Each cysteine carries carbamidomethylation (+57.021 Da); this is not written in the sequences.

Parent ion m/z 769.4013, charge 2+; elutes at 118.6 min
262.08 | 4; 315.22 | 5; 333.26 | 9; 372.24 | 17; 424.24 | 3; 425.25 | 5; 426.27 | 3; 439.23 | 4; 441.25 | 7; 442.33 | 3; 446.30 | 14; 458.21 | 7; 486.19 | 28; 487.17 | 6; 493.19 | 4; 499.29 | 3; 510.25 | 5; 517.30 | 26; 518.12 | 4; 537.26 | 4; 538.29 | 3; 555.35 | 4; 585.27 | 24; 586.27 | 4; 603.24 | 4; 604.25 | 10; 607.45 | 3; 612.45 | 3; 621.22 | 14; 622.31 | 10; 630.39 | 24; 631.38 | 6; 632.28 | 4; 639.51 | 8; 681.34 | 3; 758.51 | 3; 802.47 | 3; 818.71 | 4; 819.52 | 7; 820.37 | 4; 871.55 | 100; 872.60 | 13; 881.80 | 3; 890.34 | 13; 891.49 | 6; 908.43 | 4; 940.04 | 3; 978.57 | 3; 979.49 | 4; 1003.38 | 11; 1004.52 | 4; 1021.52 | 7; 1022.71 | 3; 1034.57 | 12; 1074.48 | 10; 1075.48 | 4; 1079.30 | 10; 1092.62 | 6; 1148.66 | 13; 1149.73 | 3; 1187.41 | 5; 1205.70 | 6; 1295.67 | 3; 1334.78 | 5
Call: EIM[+15.9949]NYIGALALEGK - near certain, 99%
Modifications: oxidation on M3; Molecular formula: C68H112N16O22S; Calculated monoisotopic mass: 1536.7858 Da; Mass error: +1.5 ppm; Share of listed intensity explained: 64%; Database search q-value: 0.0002; Observed mass: 1536.788 Da
Interpreted peaks: 315.22 (y3-H2O) | 333.26 (y3) | 372.24 (b3-H2O) | 446.30 (y4) | 486.19 (b4-H2O) | 499.29 (y5-H2O) | 517.30 (y5) | 518.12 (y5 13C) | 612.45 (y6-H2O) | 630.39 (y6) | 631.38 (y6 13C) | 758.51 (y8) | 819.52 (b7-H2O) | 871.55 (y9) | 872.60 (y9 13C) | 890.34 (b8-H2O) | 908.43 (b8) | 1003.38 (b9-H2O) | 1021.52 (b9) | 1022.71 (b9 13C) | 1034.57 (y10) | 1074.48 (b10-H2O) | 1092.62 (b10) | 1148.66 (y11) | 1149.73 (y11 13C) | 1205.70 (b11) | 1295.67 (y12) | 1334.78 (b12)

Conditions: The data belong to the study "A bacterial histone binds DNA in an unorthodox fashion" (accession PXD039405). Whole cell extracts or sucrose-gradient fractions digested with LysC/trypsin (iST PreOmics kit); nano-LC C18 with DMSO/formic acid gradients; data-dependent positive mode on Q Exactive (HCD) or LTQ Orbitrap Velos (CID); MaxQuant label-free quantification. Proteins were subjected to digestion with trypsin. Peptides were fragmented with CID. The fragment scans are low resolution (about ±0.5 m/z).